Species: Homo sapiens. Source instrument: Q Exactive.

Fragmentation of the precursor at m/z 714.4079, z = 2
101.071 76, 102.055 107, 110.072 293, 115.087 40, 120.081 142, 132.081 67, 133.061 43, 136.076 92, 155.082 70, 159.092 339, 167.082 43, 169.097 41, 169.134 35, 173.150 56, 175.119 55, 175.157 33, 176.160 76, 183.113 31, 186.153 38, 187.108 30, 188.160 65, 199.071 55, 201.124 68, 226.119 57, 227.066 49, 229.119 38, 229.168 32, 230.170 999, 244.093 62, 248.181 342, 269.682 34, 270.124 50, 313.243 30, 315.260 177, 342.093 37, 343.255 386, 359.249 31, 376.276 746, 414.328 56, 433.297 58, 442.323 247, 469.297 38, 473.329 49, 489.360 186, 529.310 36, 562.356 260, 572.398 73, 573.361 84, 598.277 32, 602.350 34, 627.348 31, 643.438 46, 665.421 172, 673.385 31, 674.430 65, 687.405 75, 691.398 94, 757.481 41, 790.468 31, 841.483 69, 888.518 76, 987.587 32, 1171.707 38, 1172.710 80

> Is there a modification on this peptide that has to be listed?
Modified: yes (a TMT 6/10/11-plex tag on the N-terminus, phosphorylation on T6 and a TMT 6/10/11-plex tag on K8).

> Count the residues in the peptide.
The peptide is 8 residues long.

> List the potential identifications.
[TMT6plex]-LVMNAT[Phospho]LK[TMT6plex] [0.99]

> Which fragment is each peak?
cleaved tag (230.17), a1 (315.26), b1 (343.26), y1-17 (359.25), y1 (376.28), a2 (414.33), b2 (442.32), y2 (489.36), y3-98 (572.40), b3 (573.36), y4-98 (643.44), precursor-98^2+ (665.42), b4 (687.41), y5-98 (757.48), b6-98 (841.48), y6-98 (888.52), y7-98 (987.59)

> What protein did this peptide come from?
Endosome/lysosome-associated apoptosis and autophagy regulator 1 (ELAPOR1, Q6UXG2), residues 944 to 951.

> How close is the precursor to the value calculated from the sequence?
Theoretical m/z = 714.4085, thus error = -0.9 ppm.

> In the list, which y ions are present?
y1 and y2.

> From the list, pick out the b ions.
b1, b2, b3 and b4.